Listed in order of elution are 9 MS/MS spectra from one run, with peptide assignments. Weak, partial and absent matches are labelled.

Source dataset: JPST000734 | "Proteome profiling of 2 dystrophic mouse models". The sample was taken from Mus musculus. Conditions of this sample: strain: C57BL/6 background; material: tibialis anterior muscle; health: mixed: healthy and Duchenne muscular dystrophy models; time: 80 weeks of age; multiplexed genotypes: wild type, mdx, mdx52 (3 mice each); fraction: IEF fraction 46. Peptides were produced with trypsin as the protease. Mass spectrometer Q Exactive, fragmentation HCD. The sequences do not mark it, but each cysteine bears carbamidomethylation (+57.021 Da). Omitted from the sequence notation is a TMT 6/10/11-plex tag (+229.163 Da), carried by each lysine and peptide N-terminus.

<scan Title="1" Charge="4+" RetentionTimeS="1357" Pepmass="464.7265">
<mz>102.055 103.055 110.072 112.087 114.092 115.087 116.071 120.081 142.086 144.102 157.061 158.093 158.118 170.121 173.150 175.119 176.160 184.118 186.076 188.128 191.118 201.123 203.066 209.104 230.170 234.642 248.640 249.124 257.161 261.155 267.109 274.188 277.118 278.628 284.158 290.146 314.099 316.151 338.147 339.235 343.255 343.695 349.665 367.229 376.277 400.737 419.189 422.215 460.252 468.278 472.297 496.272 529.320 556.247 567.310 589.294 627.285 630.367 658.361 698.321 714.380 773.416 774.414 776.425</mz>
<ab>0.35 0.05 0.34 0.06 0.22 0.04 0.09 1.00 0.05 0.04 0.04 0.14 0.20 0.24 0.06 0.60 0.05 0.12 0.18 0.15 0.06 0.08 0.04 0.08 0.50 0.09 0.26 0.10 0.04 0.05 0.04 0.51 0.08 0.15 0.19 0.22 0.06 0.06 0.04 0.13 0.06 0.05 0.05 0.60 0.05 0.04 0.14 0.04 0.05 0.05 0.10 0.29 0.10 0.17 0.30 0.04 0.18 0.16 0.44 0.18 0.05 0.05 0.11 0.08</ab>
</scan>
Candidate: HEAFESDLAAHQ(deam)DR
Match confidence: 0.99
Molecular formula: C76[13C]4H119N22[15N]O28
Matched intensity: 64%
Labelled peaks: 102.055 [imm. E]; 110.072 [imm. H]; 112.087 [imm. R-NH3]; 120.081 [imm. F]; 158.093 [y1-NH3]; 175.119 [y1]; 184.118 [b1^2]; 203.066 [int(SD)]; 209.104 [int(AH)]; 230.170 [intact tag]; 248.640 [b2^2]; 249.124 [int(FE-CO)]; 267.109 [int(HQ(deam))]; 277.118 [int(FE)]; 278.628 [y4^2]; 284.158 [b3^2]; 290.146 [y2]; 316.151 [int(SDL)]; 338.147 [int(AHQ(deam))]; 339.235 [a1]; 349.665 [y6^2]; 367.229 [b1]; 419.189 [y3]; 422.215 [b5^2]; 468.278 [a2]; 496.272 [b2]; 556.247 [y4]; 567.310 [b3]; 627.285 [y5]; 698.321 [y6]; 714.380 [b4]

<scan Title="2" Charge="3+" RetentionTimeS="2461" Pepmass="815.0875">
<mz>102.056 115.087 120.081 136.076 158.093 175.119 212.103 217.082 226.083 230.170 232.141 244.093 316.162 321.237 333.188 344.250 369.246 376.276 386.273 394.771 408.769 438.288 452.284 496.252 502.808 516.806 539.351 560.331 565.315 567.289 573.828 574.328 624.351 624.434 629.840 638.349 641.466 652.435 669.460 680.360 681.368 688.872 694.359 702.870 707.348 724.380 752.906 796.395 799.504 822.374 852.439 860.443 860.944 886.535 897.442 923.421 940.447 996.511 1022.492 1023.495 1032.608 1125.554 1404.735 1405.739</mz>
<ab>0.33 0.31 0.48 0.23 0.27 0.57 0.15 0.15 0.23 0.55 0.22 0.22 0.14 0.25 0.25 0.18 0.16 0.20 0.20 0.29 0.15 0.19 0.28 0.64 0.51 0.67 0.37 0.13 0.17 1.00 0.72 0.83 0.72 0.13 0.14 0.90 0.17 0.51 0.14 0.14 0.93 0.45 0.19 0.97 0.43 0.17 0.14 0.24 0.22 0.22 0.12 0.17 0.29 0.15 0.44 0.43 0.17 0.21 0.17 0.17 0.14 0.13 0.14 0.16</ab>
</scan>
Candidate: RIGIFSENEEVTDR(cit)AYTGR
Match confidence: 0.90
Molecular formula: C102[13C]4H168N29[15N]O36
Matched intensity: 71%
Protein: Sarcoplasmic/endoplasmic reticulum calcium ATPase 1 (Atp2a1, Q8R429)
Organism: Mus musculus
Labelled peaks: 102.056 [imm. E]; 120.081 [imm. F]; 136.076 [imm. Y]; 158.093 [y1-NH3]; 175.119 [y1]; 217.082 [int(SE)]; 226.083 [int(EN-H2O)]; 230.170 [intact tag]; 232.141 [y2]; 244.093 [int(EN)]; 316.162 [y3-NH3]; 333.188 [y3]; 386.273 [b1]; 408.769 [b5^2]; 452.284 [b6^2]; 496.252 [y4]; 516.806 [b7^2]; 539.351 [b3-NH3]; 565.315 [b8-NH3^2]; 567.289 [y5]; 573.828 [b8^2]; 574.328 [b8^2+i]; 629.840 [b9-NH3^2]; 638.349 [b9^2]; 641.466 [a4]; 652.435 [b4-NH3]; 669.460 [b4]; 694.359 [b10-NH3^2]; 702.870 [b10^2]; 707.348 [y6-NH3]; 724.380 [y6]; 799.504 [b5-NH3]; 822.374 [y7-NH3]; 860.443 [b13^2]; 860.944 [b13^2+i]; 886.535 [b6-NH3]; 923.421 [y8-NH3]; 940.447 [y8]; 1022.492 [y9-NH3]; 1023.495 [y9-NH3+i]; 1032.608 [b7]; 1404.735 [b10]; 1405.739 [b10+i]

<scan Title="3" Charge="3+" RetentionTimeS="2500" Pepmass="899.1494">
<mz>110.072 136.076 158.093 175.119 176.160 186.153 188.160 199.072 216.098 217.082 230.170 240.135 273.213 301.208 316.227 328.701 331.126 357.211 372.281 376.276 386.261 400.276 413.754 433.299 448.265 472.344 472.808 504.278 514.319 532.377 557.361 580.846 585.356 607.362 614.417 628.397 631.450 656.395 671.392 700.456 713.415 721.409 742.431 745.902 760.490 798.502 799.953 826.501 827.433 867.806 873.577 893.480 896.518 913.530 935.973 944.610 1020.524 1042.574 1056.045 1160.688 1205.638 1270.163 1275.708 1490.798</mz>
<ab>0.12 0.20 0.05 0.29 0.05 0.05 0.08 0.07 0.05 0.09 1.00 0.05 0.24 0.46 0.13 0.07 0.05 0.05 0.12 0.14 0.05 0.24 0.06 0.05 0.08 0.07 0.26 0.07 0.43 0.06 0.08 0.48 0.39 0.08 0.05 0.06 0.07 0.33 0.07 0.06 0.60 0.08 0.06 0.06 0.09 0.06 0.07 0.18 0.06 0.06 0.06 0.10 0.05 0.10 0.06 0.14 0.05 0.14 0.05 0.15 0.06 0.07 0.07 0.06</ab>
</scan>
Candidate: unknown

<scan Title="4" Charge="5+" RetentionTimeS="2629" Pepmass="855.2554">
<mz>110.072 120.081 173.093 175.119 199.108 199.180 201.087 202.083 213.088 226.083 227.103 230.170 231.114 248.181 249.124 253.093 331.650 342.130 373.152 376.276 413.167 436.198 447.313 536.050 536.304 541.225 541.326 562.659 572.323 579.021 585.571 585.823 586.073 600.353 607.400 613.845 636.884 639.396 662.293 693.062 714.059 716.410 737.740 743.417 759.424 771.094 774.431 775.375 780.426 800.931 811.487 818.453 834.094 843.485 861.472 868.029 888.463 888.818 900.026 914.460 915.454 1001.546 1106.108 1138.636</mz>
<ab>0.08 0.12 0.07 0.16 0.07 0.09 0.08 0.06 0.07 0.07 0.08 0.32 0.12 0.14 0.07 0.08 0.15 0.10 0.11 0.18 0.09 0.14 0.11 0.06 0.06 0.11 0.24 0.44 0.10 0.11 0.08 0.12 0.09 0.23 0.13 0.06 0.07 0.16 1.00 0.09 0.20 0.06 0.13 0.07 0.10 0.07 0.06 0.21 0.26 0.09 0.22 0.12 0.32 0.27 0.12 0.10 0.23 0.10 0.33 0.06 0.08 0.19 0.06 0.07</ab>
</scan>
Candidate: KAM(ox)KDGVHDIPEDAQLETAENSSVIIIPECTR at M+2
Match confidence: 0.90
Molecular formula: C174[13C]12H308N45[15N]3O61S2
Matched intensity: 57%
Protein: Titin (Ttn, A2ASS6)
Organism: Mus musculus
Labelled peaks: 110.072 [imm. H]; 173.093 [int(TA)]; 175.119 [y1]; 199.108 [int(PE-CO)]; 201.087 [int(AE)]; 202.083 [int(NS)]; 227.103 [int(PE)]; 230.170 [intact tag]; 253.093 [int(HD)]; 331.650 [y5^2]; 342.130 [int(PED)]; 413.167 [int(PEDA)]; 436.198 [y3]; 541.225 [int(PEDAQ)]; 562.659 [b9^3]; 600.353 [b10^3]; 639.396 [b5^2]; 662.293 [y5]; 714.059 [b13^3]; 737.740 [b14^3]; 775.375 [y6]; 780.426 [b15^3]; 843.485 [b9^2]; 888.463 [y7]; 900.026 [b10^2]; 1001.546 [y8]; 1106.108 [b14^2]

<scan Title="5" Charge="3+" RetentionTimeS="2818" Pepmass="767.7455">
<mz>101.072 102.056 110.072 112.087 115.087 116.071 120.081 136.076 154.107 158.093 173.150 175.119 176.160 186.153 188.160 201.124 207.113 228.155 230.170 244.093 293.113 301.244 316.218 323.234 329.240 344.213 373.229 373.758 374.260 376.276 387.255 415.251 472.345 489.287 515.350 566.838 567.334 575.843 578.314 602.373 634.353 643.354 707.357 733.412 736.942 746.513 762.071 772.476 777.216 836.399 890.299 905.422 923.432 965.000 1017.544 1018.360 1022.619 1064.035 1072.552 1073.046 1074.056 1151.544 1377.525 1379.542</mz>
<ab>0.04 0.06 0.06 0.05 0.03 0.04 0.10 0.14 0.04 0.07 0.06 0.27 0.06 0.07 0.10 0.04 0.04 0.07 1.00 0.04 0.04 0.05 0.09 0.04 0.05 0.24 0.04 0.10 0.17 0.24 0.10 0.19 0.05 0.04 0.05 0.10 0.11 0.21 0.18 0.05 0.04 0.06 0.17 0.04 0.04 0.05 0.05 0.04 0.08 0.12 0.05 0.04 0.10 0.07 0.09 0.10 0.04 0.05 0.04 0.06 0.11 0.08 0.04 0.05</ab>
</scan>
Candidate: NAYEESLDQFETLKR
Match confidence: 0.75
Labelled peaks: 101.072 [imm. Q]; 102.056 [imm. E]; 112.087 [imm. R-NH3]; 120.081 [imm. F]; 136.076 [imm. Y]; 158.093 [y1-NH3]; 175.119 [y1]; 201.124 [int(SL)]; 230.170 [intact tag]; 244.093 [int(DQ)]; 293.113 [int(YE)]; 316.218 [a1]; 323.234 [y3^2]; 344.213 [b1]; 373.758 [y4^2]; 387.255 [a2]; 415.251 [b2]; 515.350 [y2-NH3]; 566.838 [y7-H2O^2]; 567.334 [y7-NH3^2]; 575.843 [y7^2]; 578.314 [b3]; 707.357 [b4]; 733.412 [y10^2]; 746.513 [y4]; 762.071 [precursor-NH3^3]; 836.399 [b5]; 905.422 [b6-H2O]; 923.432 [b6]; 1022.619 [y6]; 1151.544 [b8]

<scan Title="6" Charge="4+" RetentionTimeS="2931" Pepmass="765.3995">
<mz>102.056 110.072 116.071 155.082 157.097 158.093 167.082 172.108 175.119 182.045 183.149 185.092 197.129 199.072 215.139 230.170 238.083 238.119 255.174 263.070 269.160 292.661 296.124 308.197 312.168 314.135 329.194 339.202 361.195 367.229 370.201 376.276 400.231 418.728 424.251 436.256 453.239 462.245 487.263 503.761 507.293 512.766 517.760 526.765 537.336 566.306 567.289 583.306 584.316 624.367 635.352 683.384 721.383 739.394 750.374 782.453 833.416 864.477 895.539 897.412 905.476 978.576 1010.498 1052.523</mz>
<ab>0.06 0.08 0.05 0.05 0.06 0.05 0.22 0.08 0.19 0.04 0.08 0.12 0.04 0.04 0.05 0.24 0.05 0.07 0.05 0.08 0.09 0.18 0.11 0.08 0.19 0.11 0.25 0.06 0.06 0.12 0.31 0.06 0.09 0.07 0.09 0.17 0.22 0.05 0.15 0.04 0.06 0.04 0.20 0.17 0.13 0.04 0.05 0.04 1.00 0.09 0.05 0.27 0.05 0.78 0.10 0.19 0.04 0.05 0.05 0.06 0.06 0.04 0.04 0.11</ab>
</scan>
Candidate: HGLSDPSEITPPIQAQ(deam)DM(ox)IVVPSAPGR
Match confidence: 0.40
Other contenders: HGLSDPSEITPPIQ(deam)AQDM(ox)IVVPSAPGR (0.40); HGLSDPSEITPPIQAQDM(ox)IVVPSAPGR at M+1 (0.05)
The 1 Da shift has two readings: isotope or deamidation.
Protein: Myomesin 2 (Myom2, Q14BI5)
Organism: Mus musculus
Labelled peaks (first sequence): 102.056 [imm. E]; 110.072 [imm. H]; 155.082 [int(PG)]; 157.097 [int(PS-CO)]; 158.093 [y1-NH3]; 167.082 [int(PS-H2O)]; 175.119 [y1]; 185.092 [int(PS)]; 197.129 [int(VP)]; 215.139 [int(IT)]; 230.170 [intact tag]; 263.070 [int(DM(ox))]; 292.661 [y6^2]; 296.124 [int(PSE-H2O)]; 308.197 [int(PPI)]; 312.168 [y3-NH3]; 314.135 [int(PSE)]; 329.194 [y3]; 339.202 [int(PIQ)]; 361.195 [b5-H2O^2]; 367.229 [b1]; 370.201 [b5^2]; 400.231 [y4]; 418.728 [b6^2]; 424.251 [b2]; 436.256 [int(PPIQ)]; 453.239 [b7-H2O^2]; 462.245 [b7^2]; 487.263 [y5]; 507.293 [int(PPIQA)]; 517.760 [b8-H2O^2]; 526.765 [b8^2]; 537.336 [b3]; 566.306 [y6-H2O]; 567.289 [y6-NH3]; 583.306 [b9^2]; 584.316 [y6]; 624.367 [b4]; 683.384 [y7]; 721.383 [b5-H2O]; 739.394 [b5]; 782.453 [y8]; 895.539 [y9]; 905.476 [b7-H2O]; 978.576 [y10-CH4SO]; 1052.523 [b8]

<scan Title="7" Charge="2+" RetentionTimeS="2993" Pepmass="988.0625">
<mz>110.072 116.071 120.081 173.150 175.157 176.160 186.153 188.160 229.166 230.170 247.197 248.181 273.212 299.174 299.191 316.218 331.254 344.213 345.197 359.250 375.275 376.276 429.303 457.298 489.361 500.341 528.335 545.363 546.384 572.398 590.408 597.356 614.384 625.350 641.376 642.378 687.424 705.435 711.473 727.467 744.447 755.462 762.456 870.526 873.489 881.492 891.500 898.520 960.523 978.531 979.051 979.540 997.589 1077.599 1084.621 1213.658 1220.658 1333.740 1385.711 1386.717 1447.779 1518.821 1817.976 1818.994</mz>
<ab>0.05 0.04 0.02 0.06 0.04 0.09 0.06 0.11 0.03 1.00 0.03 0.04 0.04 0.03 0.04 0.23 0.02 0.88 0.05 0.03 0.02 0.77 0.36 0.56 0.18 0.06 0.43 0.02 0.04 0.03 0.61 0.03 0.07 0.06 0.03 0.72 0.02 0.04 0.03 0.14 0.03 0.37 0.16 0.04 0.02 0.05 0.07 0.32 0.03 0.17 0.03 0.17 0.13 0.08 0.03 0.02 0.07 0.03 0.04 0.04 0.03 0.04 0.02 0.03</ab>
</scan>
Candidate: NLANLE(me)VSEGDTIK
Match confidence: 0.90
Molecular formula: C80[13C]8H149N19[15N]2O29
Matched intensity: 89%
Protein: Titin (Ttn, A2ASS6)
Organism: Mus musculus
Labelled peaks: 230.170 [intact tag]; 299.174 [int(LAN)]; 316.218 [a1]; 344.213 [b1]; 359.250 [y1-NH3]; 376.276 [y1]; 429.303 [a2]; 457.298 [b2]; 489.361 [y2]; 500.341 [a3]; 528.335 [b3]; 572.398 [y3-H2O]; 590.408 [y3]; 614.384 [a4]; 625.350 [b4-NH3]; 642.378 [b4]; 687.424 [y4-H2O]; 705.435 [y4]; 727.467 [a5]; 744.447 [y5-H2O]; 755.462 [b5]; 762.456 [y5]; 870.526 [a6]; 873.489 [y6-H2O]; 881.492 [b6-NH3]; 891.500 [y6]; 898.520 [b6]; 960.523 [y7-H2O]; 978.531 [y7]; 979.051 [precursor-H2O^2]; 979.540 [precursor-NH3^2]; 997.589 [b7]; 1077.599 [y8]; 1084.621 [b8]; 1213.658 [b9]; 1220.658 [y9]; 1333.740 [y10]; 1385.711 [b11]; 1386.717 [b11+i]; 1447.779 [y11]; 1518.821 [y12]

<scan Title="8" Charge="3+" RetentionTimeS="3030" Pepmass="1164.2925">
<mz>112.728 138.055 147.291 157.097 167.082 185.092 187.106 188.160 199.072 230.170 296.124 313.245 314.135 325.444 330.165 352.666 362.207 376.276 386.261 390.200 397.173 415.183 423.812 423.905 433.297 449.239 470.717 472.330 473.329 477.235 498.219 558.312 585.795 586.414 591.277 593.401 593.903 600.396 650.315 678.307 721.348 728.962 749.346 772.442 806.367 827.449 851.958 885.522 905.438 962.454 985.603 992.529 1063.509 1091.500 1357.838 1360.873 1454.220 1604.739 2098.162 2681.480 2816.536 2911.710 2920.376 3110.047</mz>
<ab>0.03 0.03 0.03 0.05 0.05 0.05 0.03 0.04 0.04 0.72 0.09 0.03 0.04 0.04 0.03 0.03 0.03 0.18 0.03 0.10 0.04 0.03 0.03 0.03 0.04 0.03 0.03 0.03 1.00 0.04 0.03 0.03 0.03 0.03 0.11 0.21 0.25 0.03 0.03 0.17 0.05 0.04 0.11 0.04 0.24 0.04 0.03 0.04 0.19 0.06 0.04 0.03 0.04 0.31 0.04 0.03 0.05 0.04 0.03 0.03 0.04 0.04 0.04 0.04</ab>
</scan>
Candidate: not identified

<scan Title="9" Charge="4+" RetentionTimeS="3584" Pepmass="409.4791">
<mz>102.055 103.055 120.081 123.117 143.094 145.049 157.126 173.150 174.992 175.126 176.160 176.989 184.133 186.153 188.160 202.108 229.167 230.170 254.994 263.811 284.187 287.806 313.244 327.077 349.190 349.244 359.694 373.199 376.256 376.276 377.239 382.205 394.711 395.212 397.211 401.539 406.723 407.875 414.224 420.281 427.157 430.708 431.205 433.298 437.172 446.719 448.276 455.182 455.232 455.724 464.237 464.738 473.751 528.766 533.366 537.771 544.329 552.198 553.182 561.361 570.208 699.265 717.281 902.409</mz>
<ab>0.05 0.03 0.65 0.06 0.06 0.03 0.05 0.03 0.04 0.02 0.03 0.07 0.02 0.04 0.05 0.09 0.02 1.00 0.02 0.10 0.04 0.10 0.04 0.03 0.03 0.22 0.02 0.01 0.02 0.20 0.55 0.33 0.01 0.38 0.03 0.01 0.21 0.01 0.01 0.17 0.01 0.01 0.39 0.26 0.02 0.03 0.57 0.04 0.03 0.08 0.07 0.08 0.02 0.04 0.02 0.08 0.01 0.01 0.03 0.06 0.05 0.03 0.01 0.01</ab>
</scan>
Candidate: FALFDLVEGK with a calcium ion in place of two protons (+37.947 Da); the site is not settled
Match confidence: 0.90
Protein: Myomesin-1 (Myom1, Q62234)
Organism: Mus musculus
Labelled peaks: 120.081 [imm. F]; 230.170 [intact tag]; 349.244 [a1]; 376.276 [y1]; 377.239 [b1]; 406.723 [y5^2]; 420.281 [a2]; 433.298 [y2]; 437.172 [int(LVE(ca)G)]; 448.276 [b2]; 455.232 [y6-H2O^2]; 455.724 [y6-NH3^2]; 464.237 [y6^2]; 464.738 [y6^2+i]; 528.766 [y7-H2O^2]; 533.366 [a3]; 537.771 [y7^2]; 561.361 [b3]